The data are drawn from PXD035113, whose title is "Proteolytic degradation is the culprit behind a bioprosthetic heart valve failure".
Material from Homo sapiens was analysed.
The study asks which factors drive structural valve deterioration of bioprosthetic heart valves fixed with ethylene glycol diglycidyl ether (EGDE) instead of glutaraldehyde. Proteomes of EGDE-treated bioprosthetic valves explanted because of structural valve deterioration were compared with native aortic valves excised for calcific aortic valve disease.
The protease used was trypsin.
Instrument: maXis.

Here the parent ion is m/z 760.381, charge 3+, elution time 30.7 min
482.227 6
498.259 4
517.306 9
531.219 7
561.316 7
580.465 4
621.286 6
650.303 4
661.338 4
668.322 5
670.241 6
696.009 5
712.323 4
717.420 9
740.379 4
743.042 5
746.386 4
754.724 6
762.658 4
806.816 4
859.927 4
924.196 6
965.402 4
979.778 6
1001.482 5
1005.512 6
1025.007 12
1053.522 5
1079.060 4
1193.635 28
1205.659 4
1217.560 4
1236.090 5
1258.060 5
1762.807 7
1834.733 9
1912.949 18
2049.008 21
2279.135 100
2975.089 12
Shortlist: not identified